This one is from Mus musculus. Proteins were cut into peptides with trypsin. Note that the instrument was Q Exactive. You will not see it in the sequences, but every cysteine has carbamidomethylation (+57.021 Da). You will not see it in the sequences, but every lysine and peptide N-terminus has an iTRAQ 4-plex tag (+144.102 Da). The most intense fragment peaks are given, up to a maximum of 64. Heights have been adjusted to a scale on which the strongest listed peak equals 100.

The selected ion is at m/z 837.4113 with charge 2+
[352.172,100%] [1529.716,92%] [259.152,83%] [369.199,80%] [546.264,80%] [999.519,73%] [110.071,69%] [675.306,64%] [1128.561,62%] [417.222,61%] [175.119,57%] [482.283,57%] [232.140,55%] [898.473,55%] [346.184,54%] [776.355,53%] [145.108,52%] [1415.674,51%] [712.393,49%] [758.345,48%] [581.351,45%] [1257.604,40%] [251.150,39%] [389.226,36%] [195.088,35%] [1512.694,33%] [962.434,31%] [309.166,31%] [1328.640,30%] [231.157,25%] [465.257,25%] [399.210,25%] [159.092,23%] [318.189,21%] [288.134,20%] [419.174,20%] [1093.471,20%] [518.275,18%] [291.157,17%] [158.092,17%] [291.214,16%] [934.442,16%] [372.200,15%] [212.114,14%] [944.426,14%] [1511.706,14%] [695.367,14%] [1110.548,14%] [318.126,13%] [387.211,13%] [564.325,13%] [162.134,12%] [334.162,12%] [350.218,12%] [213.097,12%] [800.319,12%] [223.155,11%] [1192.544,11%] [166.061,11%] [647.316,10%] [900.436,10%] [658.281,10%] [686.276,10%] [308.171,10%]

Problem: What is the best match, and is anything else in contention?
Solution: NSAEETWMVIHGR, very high

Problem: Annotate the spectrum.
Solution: 352.17 = y3-NH3 | 259.15 = b1 | 369.20 = y3 | 546.26 = b4 | 999.52 = y8 | 110.07 = Imm-H | 675.31 = b5 | 1128.56 = y9 | 417.22 = b3 | 175.12 = y1 | 482.28 = y4 | 232.14 = y2 | 898.47 = y7 | 346.18 = b2 | 776.36 = b6 | 145.11 = intact tag | 1415.67 = y12 | 712.39 = y6 | 758.35 = b6-H2O | 581.35 = y5 | 1257.60 = y10 | 251.15 = int(IH) | 389.23 = a3 | 195.09 = int(HG) | 962.43 = b7 | 1328.64 = y11 | 231.16 = a1 | 465.26 = y4-NH3 | 399.21 = b3-H2O | 159.09 = Imm-W | 318.19 = a2 | 288.13 = int(TW) | 419.17 = int(TWM) | 1093.47 = b8 | 158.09 = y1-NH3 | 934.44 = a7 | 944.43 = b7-H2O | 695.37 = y6-NH3 | 1110.55 = y9-H2O | 318.13 = int(WM) | 564.33 = y5-NH3 | 350.22 = int(VIH) | 223.16 = int(IH-CO) | 1192.54 = b9 | 647.32 = a5 | 658.28 = b5-NH3 | 308.17 = int(IHG)

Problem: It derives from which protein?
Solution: Cytochrome b5 type B (Cyb5b, Q9CQX2), residues 32 to 44.

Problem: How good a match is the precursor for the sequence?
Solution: A theoretical m/z of 837.4129 puts the error at -2.0 ppm.

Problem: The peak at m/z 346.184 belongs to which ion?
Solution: m/z 346.184 is labelled b2, which refers to the first 2 residues (NS), charge 1+.

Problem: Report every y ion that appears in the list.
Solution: y1, y2, y3, y4, y5, y6, y7, y8, y9, y10, y11 and y12.